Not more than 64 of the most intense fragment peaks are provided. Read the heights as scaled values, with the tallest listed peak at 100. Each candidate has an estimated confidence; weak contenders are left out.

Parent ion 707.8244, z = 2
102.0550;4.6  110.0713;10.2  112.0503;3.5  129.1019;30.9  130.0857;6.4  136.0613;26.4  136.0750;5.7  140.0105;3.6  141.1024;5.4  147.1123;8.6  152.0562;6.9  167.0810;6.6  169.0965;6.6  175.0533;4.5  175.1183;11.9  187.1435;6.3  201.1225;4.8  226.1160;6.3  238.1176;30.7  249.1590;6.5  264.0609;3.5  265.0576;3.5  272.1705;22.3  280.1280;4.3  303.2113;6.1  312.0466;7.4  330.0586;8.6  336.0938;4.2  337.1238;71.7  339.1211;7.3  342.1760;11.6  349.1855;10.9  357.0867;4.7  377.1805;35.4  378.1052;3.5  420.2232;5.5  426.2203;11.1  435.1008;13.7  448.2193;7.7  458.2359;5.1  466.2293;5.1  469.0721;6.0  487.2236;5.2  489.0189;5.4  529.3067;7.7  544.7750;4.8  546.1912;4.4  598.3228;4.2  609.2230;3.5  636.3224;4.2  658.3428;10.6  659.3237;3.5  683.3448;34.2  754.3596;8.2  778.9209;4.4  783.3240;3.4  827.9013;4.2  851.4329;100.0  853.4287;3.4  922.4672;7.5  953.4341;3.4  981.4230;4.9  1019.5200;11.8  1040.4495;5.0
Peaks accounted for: 175.1183: y_1 +R | 272.1705: y_2 +P | 458.2359: y_4 +GE | 683.3448: y_6 +PQ | 342.1760: y_6^2+ | 851.4329: y_8 +PA | 426.2203: y_8^2+ | 922.4672: y_9 +A | 1019.5200: y_10 +P | 544.7750: y_11-98^2+ | 378.1052: b_3-18 | 466.2293: b_5-98 | 546.1912: b_5-18 | 102.0550: a_1 | 201.1225: a_2 | 336.0938: S[Phospho]PA internal
Putative IDs: {"EVS[Phospho]PAPAPQGEPR": "99%"}
Modifications: phosphorylation on S3; Formula: C57H92N17O23P; Calculated mass: 1413.6290 Da; Precursor error: +3.7 ppm; Share of listed intensity explained: 35%; Bonds covered: 7 of 12; Protein's organism: Rattus norvegicus; Stretches of unproven order: E1-S3, P6-A7, P8-Q9, G10-E11

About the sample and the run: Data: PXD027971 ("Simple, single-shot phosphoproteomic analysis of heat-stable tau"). Species in the dataset: Macaca mulatta and Rattus norvegicus. For digestion, trypsin was used. MS instrument: Q Exactive.